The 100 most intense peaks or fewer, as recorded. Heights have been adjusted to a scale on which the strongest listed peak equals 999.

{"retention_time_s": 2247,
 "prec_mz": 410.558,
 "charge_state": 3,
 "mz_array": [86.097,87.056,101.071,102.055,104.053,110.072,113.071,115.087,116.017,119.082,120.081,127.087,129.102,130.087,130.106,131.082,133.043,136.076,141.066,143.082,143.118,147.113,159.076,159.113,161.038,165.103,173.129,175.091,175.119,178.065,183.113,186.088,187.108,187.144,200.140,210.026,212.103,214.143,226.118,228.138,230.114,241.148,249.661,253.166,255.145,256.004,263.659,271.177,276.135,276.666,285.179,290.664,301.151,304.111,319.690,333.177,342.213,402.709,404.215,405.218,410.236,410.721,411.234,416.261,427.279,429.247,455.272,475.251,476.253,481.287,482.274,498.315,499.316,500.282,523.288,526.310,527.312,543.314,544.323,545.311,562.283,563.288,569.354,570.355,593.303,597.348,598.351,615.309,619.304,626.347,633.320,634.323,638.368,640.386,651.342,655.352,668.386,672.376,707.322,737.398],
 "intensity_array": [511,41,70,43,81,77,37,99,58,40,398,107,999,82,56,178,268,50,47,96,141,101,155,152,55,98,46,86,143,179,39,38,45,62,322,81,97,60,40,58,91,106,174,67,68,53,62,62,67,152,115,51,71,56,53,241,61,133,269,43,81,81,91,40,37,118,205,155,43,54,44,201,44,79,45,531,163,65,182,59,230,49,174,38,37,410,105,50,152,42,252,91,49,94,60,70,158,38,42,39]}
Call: LRGQAAASAAKAD [0.99]
Molecular formula: C50H88N18O18
Monoisotopic mass: 1228.6524 Da
Share of listed intensity explained: 42%
Cleavages seen: 7 of 12
Protein match: Large ribosomal subunit protein uL2z (RPL8A, P46286)
Residues: 246-258
Neutral mass: 1228.652 Da
Order not fixed by the main ion series: L1-Q4, K11-D13
Ion assignments:
86.097,imm. L/I
101.071,imm. Q
127.087,b2-17(2+)
212.103,internal AAS-18
228.138,b4(2+)
230.114,internal AAS
253.166,b2-17
255.145,b5-17(2+)
263.659,b5(2+)
271.177,internal AAK
290.664,b6-17(2+)
301.151,internal AAAS
333.177,y3
342.213,internal AAKA
404.215,y4
405.218,y4+i
427.279,a4
455.272,b4
475.251,y5
476.253,y5+i
498.315,a5
499.316,a5+i
526.310,b5
527.312,b5+i
562.283,y6
563.288,y6+i
569.354,a6
570.355,a6+i
597.348,b6
598.351,b6+i
615.309,y7-18
633.320,y7
634.323,y7+i
640.386,a7
668.386,b7

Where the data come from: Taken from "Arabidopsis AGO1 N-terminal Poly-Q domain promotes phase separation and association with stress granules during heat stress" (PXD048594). Derived from Arabidopsis thaliana. The sample: material: seedlings, GFP immunoprecipitate. Proteins were proteolysed with trypsin. These spectra were measured on Q Exactive Plus.